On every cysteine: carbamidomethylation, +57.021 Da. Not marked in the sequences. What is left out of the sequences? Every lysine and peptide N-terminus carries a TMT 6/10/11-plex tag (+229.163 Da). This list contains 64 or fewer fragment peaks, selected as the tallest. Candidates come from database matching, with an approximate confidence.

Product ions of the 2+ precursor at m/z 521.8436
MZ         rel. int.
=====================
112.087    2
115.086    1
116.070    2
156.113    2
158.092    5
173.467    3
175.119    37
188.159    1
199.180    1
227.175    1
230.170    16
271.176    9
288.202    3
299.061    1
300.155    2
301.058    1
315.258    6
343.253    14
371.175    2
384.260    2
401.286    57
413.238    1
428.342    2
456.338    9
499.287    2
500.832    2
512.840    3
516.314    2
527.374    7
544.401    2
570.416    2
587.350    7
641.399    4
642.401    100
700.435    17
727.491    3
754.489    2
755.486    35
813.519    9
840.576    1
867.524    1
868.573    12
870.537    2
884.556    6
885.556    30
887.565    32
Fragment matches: y(1) 175.119 | y(2) 288.202 | y(3) 401.286 | y(4) 516.314 | y(5) 587.350 | y(6) 700.435 | b(1) 343.253 | b(2) 456.338 | b(3) 527.374 | b(4) 642.401 | b(5) 755.486 | b(6) 868.573 | y(1)-NH3 158.092 | y(2)-NH3 271.176 | y(3)-NH3 384.260 | y(4)-NH3 499.287 | a(1) 315.258 | a(2) 428.342 | a(5) 727.491 | a(6) 840.576 | precursor-H2O(2+) 512.840 | int. IL-CO 199.180 | int. IL 227.175 | int. IAD 300.155 | int. IADI 413.238 | immonium R-NH3 112.087 | whole tag 230.170
Possible identities:
- LIADILR (confidence 0.65)
- LLADIIR (confidence 0.35)
Neutral mass: 1041.673 Da

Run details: Sample from Thermochaetoides thermophila. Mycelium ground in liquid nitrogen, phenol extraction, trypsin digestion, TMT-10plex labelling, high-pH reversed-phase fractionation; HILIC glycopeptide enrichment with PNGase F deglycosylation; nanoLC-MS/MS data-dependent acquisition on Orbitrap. Conditions of this sample: strain: CGMCC 3.17990; material: mycelium; medium: CCM medium; time: 3 days growth; temperature: 30, 50 and 55 °C mixed in one TMT set; fraction: 4. Cleavage enzyme: trypsin. Acquisition: HCD on Q Exactive Plus.